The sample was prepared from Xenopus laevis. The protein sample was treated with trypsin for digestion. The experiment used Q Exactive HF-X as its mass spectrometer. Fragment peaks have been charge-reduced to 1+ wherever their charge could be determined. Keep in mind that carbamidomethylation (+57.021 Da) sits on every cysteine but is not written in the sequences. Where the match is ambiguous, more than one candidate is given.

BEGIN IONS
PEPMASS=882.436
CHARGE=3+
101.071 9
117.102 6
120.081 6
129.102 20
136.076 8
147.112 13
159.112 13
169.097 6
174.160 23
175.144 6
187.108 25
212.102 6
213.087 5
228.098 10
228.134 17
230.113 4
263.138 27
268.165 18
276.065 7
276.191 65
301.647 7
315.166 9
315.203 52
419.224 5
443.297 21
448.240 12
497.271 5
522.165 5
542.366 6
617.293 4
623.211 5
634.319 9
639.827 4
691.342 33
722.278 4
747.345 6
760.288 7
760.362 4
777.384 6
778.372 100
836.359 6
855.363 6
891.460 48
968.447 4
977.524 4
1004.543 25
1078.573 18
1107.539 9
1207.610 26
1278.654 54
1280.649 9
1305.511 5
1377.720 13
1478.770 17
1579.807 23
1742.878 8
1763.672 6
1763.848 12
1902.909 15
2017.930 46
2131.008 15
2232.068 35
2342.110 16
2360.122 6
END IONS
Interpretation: VSVQTIDCYTTVAETCQFVKPAK
Posterior probability: 99%
Modifications: only the fixed ones | Calculated mass: 2644.2877 Da | Matched intensity: 54% | Source protein: LCCL domain-containing protein (XELAEV_18022646mg, A0A974D3H8) | Position in protein: 383-405 | Species: Xenopus laevis | Residues the ladder does not order: V1-S2, C16-F18, P21-A22
Assigned peaks:
Q immonium 101.07
F immonium 120.08
y1-H2O 129.10
Y immonium 136.08
y1 147.11
a2 159.11
b2-H2O 169.10
b2 187.11
internal-QT-H2O 212.10
internal-VQ 228.13
internal-QT 230.11
b3-H2O 268.17
internal-DC 276.07
internal-SVQ 315.17
y3 315.20
y4 443.30
b5-H2O 497.27
y5 542.37
y11²⁺ 639.83
y8 977.52
y9 1078.57
y19-H2O²⁺ 1107.54
y10 1207.61
y11 1278.65
y12 1377.72
y13 1478.77
y14 1579.81
y15 1742.88
y16 1902.91
y17 2017.93
y18 2131.01
y19 2232.07
y20-H2O 2342.11
y20 2360.12